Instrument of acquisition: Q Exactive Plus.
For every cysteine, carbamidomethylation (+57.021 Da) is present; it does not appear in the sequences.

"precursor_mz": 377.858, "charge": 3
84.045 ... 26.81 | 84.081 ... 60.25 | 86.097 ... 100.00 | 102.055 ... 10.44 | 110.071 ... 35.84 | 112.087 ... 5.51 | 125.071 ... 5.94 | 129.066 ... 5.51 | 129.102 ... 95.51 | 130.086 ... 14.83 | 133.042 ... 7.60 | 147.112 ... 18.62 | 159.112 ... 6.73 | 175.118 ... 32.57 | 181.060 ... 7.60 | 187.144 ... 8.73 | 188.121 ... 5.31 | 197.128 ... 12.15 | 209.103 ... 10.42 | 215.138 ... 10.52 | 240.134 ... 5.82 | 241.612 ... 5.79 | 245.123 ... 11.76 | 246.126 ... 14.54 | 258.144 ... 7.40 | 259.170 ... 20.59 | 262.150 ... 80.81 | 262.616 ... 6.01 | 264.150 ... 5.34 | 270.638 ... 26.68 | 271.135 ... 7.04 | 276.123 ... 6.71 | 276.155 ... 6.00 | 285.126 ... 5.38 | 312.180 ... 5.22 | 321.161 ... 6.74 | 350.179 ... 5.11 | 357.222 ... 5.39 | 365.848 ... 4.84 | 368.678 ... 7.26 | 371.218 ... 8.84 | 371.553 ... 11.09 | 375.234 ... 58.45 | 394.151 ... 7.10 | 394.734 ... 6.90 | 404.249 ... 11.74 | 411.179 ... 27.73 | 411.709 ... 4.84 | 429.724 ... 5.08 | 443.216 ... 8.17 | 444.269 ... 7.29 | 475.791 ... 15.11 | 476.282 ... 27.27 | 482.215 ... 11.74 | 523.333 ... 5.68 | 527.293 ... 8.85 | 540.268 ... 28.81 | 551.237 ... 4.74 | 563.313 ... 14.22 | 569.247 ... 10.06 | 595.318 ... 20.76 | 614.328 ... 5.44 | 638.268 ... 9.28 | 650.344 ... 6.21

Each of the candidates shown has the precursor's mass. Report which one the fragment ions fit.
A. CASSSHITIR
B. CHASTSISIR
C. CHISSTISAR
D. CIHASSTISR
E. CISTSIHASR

Candidate D. Matched ions (b and y): 1 for A, 3 for B, 2 for C, 13 for D and 3 for E.

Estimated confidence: 0.99
Annotated peaks:
- imm. L/I, 86.10
- y_2, 262.15
- y_3, 375.23
- imm. H, 110.07
- y_1, 175.12
- b_3, 411.18
- y_4, 476.28
- a_2, 246.13
- y_5, 563.31
- int TI-H2O, 197.13
- y_2-NH3, 245.12
- b_4, 482.22
- int TI, 215.14
- int HA, 209.10
- b_5, 569.25
- b_6-H2O, 638.27
- int TI-CO, 187.14
- a_1, 133.04
- b_5-H2O(2+), 276.12
- y_6, 650.34
- b_4(2+), 241.61
- imm. R-NH3, 112.09
- y_3-H2O, 357.22
- b_5(2+), 285.13
- y_3(2+), 188.12
- y_8(2+), 429.72
- b_5-H2O, 551.24